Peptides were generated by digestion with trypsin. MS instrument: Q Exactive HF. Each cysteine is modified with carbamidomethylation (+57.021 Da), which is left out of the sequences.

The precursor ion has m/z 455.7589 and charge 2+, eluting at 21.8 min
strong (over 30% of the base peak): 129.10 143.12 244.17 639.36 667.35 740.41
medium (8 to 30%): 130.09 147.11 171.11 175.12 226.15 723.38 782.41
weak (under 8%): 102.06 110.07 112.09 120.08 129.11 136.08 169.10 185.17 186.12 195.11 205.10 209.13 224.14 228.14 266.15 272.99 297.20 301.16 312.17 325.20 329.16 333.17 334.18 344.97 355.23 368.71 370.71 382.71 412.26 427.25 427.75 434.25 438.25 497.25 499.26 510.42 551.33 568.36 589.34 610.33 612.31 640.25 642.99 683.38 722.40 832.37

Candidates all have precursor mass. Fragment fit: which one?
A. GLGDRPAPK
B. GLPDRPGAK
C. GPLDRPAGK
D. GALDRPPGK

The answer is A.

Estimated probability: 99%
Peak assignments: 143.12 is a2, 740.41 is y7, 667.35 is b7, 244.17 is y2, 129.10 is y1-H2O, 639.36 is a7, 147.11 is y1, 171.11 is b2, 226.15 is y2-H2O, 723.38 is y7-NH3, 130.09 is y1-NH3, 329.16 is GDR internal, 427.25 is y8²⁺, 722.40 is y7-H2O, 499.26 is b5, 568.36 is y5, 370.71 is y7²⁺, 683.38 is y6, 325.20 is RPA internal, 412.26 is y4, 382.71 is b8²⁺, 112.09 is imm. R-NH3, 551.33 is y5-NH3, 129.11 is imm. R, 169.10 is PA internal, 228.14 is b3, 334.18 is b7²⁺